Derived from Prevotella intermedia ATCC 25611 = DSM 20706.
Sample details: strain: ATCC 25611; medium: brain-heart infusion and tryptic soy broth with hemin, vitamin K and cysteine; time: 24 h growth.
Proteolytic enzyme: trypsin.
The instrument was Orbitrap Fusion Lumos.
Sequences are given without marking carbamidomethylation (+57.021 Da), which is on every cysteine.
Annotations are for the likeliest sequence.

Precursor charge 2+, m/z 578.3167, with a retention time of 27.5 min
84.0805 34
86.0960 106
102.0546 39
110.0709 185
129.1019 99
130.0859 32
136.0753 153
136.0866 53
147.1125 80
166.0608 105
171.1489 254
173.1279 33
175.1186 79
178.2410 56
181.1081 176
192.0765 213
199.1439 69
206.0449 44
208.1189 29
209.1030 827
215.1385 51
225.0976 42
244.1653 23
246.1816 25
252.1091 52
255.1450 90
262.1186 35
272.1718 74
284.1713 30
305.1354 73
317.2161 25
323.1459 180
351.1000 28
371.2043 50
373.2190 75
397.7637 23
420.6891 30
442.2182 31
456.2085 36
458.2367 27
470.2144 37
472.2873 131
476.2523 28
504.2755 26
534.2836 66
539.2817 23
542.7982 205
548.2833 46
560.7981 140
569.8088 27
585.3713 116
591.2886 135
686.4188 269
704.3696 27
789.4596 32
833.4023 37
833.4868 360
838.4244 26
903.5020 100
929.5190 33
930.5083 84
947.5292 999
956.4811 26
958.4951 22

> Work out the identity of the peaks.
175.12 [y1 +R] | 272.17 [y2 +P] | 373.22 [y3 +T] | 472.29 [y4 +V] | 585.37 [y5 +I] | 686.42 [y6 +T] | 833.49 [y7 +F] | 947.53 [y8 +N] | 542.80 [y9^2 +H] | 209.10 [b2 +AH] | 323.15 [b3 +N] | 470.21 [b4 +F] | 255.15 [y2-17] | 929.52 [y8-18] | 930.51 [y8-17] | 534.28 [y9-17^2] | 305.14 [b3-18] | 181.11 [a2] | 442.22 [a4] | 569.81 [prec-17^2] | 215.14 [internal TI] | 252.11 [internal HN] | 262.12 [internal NF] | 476.25 [internal NFTI] | 86.10 [imm(L/I)] | 110.07 [imm(H)]

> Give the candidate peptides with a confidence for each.
AHNFTIVTPR
Probability: 99%
Not ruled out: none close

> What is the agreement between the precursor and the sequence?
The mass error is -0.7 ppm, as the calculated m/z is 578.3171.

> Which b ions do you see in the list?
b2, b3 and b4.